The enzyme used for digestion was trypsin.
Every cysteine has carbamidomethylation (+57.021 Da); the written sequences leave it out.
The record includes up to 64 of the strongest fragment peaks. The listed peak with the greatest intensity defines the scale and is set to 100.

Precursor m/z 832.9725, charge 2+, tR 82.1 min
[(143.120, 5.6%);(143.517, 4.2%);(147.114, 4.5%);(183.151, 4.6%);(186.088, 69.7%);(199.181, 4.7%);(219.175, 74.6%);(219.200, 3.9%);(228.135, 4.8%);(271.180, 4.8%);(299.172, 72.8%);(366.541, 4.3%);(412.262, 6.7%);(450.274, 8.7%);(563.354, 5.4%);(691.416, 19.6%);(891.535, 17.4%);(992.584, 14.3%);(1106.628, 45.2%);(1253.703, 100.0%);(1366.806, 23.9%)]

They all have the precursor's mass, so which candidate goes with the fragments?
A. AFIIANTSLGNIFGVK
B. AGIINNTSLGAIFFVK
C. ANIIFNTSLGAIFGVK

Chosen: C (ANIIFNTSLGAIFGVK). Matching the b and y ions to the spectrum gives 3 for A, 1 for B and 11 for C.

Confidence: 99%
Interpreted peaks:
  147.11 y1
  186.09 b2
  228.14 int. NI
  271.18 a3
  299.17 b3
  412.26 b4
  450.27 y4
  563.35 y5
  691.42 y7
  891.54 y9
  992.58 y10
  1106.63 y11
  1253.70 y12
  1366.81 y13